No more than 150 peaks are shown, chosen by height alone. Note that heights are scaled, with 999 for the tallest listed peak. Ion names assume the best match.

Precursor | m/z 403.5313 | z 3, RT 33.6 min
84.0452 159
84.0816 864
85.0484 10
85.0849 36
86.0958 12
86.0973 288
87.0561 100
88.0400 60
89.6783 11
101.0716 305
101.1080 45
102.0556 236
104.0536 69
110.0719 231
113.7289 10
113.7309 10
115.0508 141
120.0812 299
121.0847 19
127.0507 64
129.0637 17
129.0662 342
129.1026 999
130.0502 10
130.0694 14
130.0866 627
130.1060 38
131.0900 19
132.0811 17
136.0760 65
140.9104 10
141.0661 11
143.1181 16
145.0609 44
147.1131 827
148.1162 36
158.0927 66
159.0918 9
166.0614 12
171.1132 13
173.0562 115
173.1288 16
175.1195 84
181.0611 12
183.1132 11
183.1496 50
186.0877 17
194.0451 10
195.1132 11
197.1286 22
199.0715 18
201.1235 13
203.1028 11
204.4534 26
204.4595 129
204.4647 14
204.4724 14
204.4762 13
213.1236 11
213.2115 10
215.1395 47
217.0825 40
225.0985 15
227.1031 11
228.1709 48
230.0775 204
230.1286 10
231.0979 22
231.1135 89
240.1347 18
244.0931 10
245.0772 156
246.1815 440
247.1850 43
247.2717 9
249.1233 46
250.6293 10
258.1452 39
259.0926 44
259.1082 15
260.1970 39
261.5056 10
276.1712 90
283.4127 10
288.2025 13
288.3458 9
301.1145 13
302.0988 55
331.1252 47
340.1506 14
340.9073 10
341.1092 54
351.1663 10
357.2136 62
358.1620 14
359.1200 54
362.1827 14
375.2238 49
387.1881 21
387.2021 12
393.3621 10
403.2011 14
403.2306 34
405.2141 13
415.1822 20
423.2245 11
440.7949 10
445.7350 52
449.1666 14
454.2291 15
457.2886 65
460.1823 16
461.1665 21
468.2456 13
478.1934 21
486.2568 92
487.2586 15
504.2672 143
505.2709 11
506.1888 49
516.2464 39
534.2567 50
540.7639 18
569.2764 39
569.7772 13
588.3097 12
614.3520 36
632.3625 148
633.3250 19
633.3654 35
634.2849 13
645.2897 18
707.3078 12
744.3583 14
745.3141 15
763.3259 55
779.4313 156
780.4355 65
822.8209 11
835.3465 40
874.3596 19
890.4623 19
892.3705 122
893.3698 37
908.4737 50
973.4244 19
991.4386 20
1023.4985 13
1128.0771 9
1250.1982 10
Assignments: 84.05 (Imm-E-H2O), 84.08 (Imm-K-NH3), 85.05 (Imm-E-H2O isotope), 85.08 (Imm-K-NH3 isotope), 88.04 (Imm-D), 101.07 (a_2), 101.11 (Imm-K), 102.06 (Imm-E), 120.08 (Imm-F), 121.08 (Imm-F isotope), 129.07 (b_2), 129.10 (y_1-H2O), 130.07 (b_2 isotope), 130.09 (y_1-NH3), 131.09 (y_1-NH3 isotope), 147.11 (y_1), 148.12 (y_1 isotope), 158.09 (a_3), 186.09 (b_3), 228.17 (y_2-H2O), 230.08 (internal-GGD), 246.18 (y_2), 247.19 (y_2 isotope), 301.11 (b_4), 302.10 (internal-GDE), 340.15 (internal-EEV-H2O), 357.21 (y_3-H2O), 358.16 (internal-EEV), 359.12 (internal-GGDE), 375.22 (y_3), 387.19 (internal-KEE), 387.20 (internal-EFK-H2O), 405.21 (internal-EFK), 445.74 (y_7-H2O^2+), 449.17 (internal-GDEF), 486.26 (y_4-H2O), 487.26 (y_4-H2O isotope), 504.27 (y_4), 505.27 (y_4 isotope), 534.26 (internal-EFKE), 540.76 (y_9^2+), 569.28 (y_10^2+), 569.78 (y_10^2+ isotope), 614.35 (y_5-H2O), 632.36 (y_5), 633.37 (y_5 isotope), 779.43 (y_6), 780.44 (y_6 isotope), 890.46 (y_7-H2O), 908.47 (y_7), 1023.50 (y_8)
Candidate peptides:
  AGGDEFKEEVK | 99%
PTMs: none; Explained intensity: 67%; Bond coverage: 10 of 10; Precursor neutral mass: 1207.572 Da

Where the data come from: The peptides result from digestion with trypsin. The instrument used was Q Exactive.